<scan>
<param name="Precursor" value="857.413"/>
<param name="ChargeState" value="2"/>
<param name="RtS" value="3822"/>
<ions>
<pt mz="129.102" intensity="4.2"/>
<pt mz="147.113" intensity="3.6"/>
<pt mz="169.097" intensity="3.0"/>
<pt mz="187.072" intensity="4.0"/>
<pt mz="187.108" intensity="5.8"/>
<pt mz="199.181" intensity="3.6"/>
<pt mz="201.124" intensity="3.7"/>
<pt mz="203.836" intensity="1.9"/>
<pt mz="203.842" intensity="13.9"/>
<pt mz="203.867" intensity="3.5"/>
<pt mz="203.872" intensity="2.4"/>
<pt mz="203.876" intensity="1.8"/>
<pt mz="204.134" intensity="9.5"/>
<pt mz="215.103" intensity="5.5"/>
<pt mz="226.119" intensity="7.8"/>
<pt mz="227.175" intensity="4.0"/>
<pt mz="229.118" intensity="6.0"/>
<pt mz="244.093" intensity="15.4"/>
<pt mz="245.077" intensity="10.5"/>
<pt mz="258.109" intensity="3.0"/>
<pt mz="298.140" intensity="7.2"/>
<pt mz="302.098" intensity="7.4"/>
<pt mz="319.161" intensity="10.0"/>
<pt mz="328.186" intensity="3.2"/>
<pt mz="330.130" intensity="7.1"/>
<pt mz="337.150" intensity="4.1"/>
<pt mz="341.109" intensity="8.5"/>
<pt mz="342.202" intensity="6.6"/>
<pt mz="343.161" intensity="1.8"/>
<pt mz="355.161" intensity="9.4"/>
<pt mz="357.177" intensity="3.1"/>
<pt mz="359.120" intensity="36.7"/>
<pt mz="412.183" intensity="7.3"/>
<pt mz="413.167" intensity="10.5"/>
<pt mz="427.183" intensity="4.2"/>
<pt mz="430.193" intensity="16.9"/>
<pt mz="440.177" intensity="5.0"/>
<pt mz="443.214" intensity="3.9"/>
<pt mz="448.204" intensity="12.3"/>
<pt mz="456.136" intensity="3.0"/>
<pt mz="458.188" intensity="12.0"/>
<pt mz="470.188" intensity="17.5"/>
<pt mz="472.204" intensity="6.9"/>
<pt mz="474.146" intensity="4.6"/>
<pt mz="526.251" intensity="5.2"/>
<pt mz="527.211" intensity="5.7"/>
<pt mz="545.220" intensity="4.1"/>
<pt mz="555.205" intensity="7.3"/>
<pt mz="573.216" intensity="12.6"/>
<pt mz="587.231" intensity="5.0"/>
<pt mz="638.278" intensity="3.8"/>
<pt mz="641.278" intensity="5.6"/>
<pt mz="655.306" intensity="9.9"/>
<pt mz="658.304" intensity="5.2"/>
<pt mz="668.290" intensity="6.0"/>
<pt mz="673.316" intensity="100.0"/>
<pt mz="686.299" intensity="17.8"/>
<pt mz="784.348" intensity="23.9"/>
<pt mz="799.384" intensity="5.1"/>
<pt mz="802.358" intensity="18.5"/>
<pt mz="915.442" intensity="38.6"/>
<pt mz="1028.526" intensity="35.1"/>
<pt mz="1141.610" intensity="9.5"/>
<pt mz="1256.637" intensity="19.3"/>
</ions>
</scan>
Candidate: GGEDVDIIIEPQEDGK
Probability correct: 99%
Modified residues: none | Explained intensity: 86% | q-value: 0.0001 | Residues whose order the peaks leave open: G1-E3, P11-Q12
Fragment ions:
129.102,y(1)-H2O
147.113,y(1)
187.072,internal GE
187.108,y(2)-NH3
199.181,internal II-CO
201.124,internal DI-CO
204.134,y(2)
215.103,internal DV
226.119,internal PQ
227.175,internal II
229.118,internal DI
244.093,b(3)
245.077,internal ED
258.109,internal QE
302.098,internal GED
319.161,y(3)
328.186,internal VDI
330.130,internal DVD
337.150,internal EPQ-H2O
341.109,b(4)-H2O
342.202,internal DII
355.161,internal EPQ
359.120,b(4)
430.193,y(4)-H2O
440.177,b(5)-H2O
443.214,internal DVDI
448.204,y(4)
458.188,b(5)
470.188,internal PQED
527.211,internal PQEDG
545.220,a(6)
555.205,b(6)-H2O
573.216,b(6)
655.306,y(6)-H2O
658.304,a(7)
668.290,b(7)-H2O
673.316,y(6)
686.299,b(7)
784.348,y(7)-H2O
799.384,b(8)
802.358,y(7)
915.442,y(8)
1028.526,y(9)
1141.610,y(10)
1256.637,y(11)

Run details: The digesting enzyme was trypsin. Measured on Q Exactive.